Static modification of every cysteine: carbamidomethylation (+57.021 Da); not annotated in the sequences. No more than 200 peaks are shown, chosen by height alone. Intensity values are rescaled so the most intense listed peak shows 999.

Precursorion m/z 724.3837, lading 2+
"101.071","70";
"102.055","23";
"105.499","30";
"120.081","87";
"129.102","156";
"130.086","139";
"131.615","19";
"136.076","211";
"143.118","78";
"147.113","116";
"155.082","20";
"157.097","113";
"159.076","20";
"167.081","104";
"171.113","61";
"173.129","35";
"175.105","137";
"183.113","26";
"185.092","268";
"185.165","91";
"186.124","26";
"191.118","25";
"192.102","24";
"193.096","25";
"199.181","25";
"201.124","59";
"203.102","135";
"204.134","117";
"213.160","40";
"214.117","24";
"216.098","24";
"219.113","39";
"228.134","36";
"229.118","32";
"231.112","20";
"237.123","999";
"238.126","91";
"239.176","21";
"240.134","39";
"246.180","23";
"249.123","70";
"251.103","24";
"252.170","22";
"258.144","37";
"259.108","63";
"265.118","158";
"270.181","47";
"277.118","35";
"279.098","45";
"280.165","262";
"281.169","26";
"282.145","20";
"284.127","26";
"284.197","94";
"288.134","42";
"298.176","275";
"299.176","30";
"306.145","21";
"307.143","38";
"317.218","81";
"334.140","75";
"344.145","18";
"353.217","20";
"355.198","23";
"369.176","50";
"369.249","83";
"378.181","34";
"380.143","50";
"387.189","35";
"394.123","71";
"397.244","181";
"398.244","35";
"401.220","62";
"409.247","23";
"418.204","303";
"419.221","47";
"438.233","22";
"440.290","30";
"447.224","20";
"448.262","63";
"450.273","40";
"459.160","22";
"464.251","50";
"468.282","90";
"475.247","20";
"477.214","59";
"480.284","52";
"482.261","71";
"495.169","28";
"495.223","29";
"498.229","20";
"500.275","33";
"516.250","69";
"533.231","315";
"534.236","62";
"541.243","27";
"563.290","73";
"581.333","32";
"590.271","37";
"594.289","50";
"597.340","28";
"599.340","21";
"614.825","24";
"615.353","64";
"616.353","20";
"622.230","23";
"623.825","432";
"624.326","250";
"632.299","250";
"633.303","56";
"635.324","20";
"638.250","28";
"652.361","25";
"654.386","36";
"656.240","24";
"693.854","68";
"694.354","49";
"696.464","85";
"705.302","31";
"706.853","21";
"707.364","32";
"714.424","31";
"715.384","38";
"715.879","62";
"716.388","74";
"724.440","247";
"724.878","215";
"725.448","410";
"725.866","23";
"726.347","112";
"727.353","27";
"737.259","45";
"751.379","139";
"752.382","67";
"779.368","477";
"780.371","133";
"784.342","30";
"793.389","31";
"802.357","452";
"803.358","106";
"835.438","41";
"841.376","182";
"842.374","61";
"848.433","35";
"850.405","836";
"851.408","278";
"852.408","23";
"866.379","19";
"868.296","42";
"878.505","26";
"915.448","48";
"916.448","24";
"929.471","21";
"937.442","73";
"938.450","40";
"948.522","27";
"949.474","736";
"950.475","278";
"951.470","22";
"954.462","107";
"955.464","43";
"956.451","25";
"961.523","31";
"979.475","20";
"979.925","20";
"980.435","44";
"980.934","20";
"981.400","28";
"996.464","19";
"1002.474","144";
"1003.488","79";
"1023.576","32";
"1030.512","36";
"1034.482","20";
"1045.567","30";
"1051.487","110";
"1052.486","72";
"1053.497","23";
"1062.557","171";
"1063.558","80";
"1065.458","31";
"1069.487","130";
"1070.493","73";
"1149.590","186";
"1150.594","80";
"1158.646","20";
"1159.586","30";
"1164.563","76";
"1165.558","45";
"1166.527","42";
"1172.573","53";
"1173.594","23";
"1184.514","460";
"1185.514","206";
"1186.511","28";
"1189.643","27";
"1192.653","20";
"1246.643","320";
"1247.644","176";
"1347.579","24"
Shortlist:
1. IGILNGEPLYACK, fairly confident
PTMs: only the fixed ones; Formula: C65H106N16O19S; Monoisotopic mass: 1446.7541 Da; Share of listed intensity explained: 10%; Backbone bonds with an ion: 9 of 12
Marked peaks:
- 102.055: E immonium
- 129.102: y1-18
- 130.086: y1-17
- 136.076: Y immonium
- 143.118: a2
- 147.113: y1
- 171.113: b2
- 284.197: b3
- 307.143: y2
- 378.181: y3
- 541.243: y4
- 715.384: precursor-18^2+
- 715.879: precursor-18^2+ M+1
- 751.379: y6
- 752.382: y6 M+1
- 937.442: y8
- 938.450: y8 M+1
- 1051.487: y9
- 1052.486: y9 M+1
- 1053.497: y9 M+2
- 1164.563: y10
- 1165.558: y10 M+1
Another precursor seems to contribute: TYDDLDYDMLGK/2 at m/z 724.82, with y2 204.134, b2 265.118, y3 317.218, b3 380.143, y4 448.262, b4 495.169, y6 726.347, y7 841.376, y8 954.462, y9 1069.487, y10 1184.514, y11 1347.579

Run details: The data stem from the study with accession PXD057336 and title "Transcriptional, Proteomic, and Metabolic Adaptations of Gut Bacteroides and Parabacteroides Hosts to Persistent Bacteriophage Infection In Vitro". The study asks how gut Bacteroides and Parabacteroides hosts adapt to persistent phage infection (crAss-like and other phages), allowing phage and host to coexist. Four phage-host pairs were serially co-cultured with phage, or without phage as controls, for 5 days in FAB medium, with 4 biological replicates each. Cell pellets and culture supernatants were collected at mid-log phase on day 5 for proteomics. The sample was digested using trypsin. Run on Orbitrap Exploris 480, fragmented with HCD.